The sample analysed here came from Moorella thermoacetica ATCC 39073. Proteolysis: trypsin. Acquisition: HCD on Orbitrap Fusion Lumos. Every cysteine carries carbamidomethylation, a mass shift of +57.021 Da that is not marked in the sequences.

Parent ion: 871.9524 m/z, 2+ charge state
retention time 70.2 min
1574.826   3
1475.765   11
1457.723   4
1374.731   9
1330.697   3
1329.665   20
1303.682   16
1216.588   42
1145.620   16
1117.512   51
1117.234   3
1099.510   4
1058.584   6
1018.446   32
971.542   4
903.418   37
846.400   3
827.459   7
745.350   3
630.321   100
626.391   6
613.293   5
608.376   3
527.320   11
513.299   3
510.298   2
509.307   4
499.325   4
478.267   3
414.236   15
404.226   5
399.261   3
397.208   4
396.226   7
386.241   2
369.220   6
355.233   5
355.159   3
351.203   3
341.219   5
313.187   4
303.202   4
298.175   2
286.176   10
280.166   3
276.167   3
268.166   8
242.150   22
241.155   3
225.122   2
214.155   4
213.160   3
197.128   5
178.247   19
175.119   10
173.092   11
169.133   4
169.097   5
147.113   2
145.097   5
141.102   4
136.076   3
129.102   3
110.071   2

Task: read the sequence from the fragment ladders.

Precursor m/z 871.9524, charge 2+, neutral mass 1741.890 Da.

y series | from C-terminus | start H2O + H+ (19.018):
y1 175.119: +156.101 = R
y2 276.167: +101.048 = T
y3 404.226: +128.059 = Q
y5 630.321: +226.095 = a gap that fits E + P (order open)
y6 745.350: +115.029 = D
y7 846.400: +101.050 = T
y8 903.418: +57.018 = G
y9 1018.446: +115.028 = D
y10 1117.512: +99.066 = V
y11 1216.588: +99.076 = V
y12 1329.665: +113.077 = L/I
y13 1457.723: +128.058 = Q
What remains between the final y ion and the whole peptide (MH+)? 285.17 = an unresolved gap

b fragments, read from the N-terminus, starting with one proton (1.007):
b2 173.092: +172.085 = a gap that fits A + T (order open)
b3 286.176: +113.084 = L/I
b4 414.236: +128.060 = Q
b5 527.320: +113.084 = L/I
b6 626.391: +99.071 = V

These singly charged ions give only part of the sequence: <gap 172.085>LQLVVDGTD<gap 226.095>QTR. I and L are not distinguished.

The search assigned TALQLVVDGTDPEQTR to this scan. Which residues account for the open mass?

TA accounts for the 172.085 gap (calc. 172.085).
PE accounts for the 226.095 gap (calc. 226.095).
The whole peptide comes to 1741.885 Da, against 1741.890 measured.

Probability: 99%
Peaks accounted for:
  630.321 y5
  1117.512 y10
  1216.588 y11
  903.418 y8
  1018.446 y9
  242.150 internal-LQ
  1329.665 y12
  414.236 b4
  173.092 b2
  527.320 b5
  286.176 b3
  175.119 y1
  268.166 b3-H2O
  396.226 b4-H2O
  626.391 b6
  355.233 internal-LQL
  341.219 internal-QLV
  145.097 a2
  404.226 y3
  613.293 y5-NH3
  397.208 b4-NH3
  313.187 internal-ALQ
  509.307 b5-H2O
  214.155 internal-LQ-CO
  1457.723 y13
  499.325 a5
  1099.510 y10-H2O
  608.376 b6-H2O
  745.350 y6
  846.400 y7
  276.167 y2
  213.160 internal-LV
  355.159 internal-PEQ
  510.298 b5-NH3
  386.241 a4